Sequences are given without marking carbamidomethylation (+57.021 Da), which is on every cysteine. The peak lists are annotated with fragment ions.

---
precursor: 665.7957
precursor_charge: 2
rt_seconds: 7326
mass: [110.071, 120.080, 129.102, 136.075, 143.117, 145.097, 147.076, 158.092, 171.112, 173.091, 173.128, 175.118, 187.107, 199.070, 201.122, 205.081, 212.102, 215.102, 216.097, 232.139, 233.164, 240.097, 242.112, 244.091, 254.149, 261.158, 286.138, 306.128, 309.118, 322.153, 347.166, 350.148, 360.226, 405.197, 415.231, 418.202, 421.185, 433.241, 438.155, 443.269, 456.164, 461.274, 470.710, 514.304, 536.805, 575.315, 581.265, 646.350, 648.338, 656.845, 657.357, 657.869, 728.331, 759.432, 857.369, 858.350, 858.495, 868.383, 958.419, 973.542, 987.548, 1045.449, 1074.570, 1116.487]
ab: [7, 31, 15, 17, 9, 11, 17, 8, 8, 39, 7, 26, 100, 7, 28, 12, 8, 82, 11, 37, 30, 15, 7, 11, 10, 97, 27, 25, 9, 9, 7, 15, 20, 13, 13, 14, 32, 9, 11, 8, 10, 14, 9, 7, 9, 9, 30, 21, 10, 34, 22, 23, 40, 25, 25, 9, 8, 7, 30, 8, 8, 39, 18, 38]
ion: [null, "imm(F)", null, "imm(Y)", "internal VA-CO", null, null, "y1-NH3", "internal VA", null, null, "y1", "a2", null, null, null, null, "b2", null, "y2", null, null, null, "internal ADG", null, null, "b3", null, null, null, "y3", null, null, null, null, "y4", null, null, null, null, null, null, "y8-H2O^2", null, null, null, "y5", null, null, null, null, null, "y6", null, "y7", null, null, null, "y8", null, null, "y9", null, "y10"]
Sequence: DVASTEFYADGR
How sure: high
Modifications: none; Mass error: -5.2 ppm; Intensity explained: 45%; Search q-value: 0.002

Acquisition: Protein cleavage by trypsin. MS2 spectra: HCD, acquired on Q Exactive.